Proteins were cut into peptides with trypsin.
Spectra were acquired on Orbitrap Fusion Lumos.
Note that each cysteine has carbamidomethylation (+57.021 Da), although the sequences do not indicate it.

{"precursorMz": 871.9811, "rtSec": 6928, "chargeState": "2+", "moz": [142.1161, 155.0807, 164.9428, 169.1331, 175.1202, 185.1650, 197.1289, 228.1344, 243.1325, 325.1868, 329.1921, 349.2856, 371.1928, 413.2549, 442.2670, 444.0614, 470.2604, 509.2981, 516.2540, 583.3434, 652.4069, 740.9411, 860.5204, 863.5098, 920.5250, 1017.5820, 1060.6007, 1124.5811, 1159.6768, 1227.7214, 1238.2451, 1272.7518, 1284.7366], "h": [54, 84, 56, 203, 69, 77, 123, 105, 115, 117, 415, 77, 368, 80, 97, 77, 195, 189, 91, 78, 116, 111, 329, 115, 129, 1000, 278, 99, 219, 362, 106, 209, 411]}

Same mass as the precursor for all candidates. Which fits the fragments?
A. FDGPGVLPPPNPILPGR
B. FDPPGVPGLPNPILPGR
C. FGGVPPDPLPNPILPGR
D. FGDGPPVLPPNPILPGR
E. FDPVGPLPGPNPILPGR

(E)
Matching b and y ions: 5 for A, 5 for B, 4 for C, 4 for D and 11 for E.

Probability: 99%
Fragment assignments: internal-GP (155.08); internal-PV-CO (169.13); y1 (175.12); internal-PV (197.13); internal-NPI (325.19); y3 (329.19); y10^2 (509.30); b5 (516.25); y6 (652.41); y15^2 (740.94); y8 (863.51); y9 (920.53); y10 (1017.58); y12 (1227.72); y13 (1284.74)
Probably mixed in: IEQVIVAEPGAVLLYK (2+), giving b2 (243.13); b3 (371.19); b4 (470.26); b5 (583.34); y8 (860.52); y10 (1060.60); y11 (1159.68); y12 (1272.75)